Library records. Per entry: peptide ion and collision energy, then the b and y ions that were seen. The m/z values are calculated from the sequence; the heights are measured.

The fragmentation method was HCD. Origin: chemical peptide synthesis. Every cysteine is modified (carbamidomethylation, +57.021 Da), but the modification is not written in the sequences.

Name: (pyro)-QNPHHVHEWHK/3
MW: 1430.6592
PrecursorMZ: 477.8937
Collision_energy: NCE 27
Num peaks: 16
147.113 61 y1
226.082 32 b2
368.680 64 y5++
417.194 30 b7++
418.214 25 y6++
460.194 30 b4
486.744 100 y7++
555.273 57 y8++
597.253 49 b5
599.294 29 y4
603.799 57 y9++
643.284 64 b10++
696.321 25 b6
736.353 34 y5
962.423 26 b8
1148.502 28 b9

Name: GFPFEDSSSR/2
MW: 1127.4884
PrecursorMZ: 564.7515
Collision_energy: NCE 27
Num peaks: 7
205.097 3 b2
436.215 2 y4
462.707 100 y8++
551.242 4 y5
680.285 11 y6
827.353 8 y7
924.406 13 y8

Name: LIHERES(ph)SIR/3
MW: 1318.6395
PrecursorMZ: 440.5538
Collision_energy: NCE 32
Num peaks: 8
175.119 90 y1
227.175 24 b2
288.203 100 y2
325.193 4 b5++
364.234 15 b3
478.714 23 y7++
547.243 77 y8++
603.785 20 y9++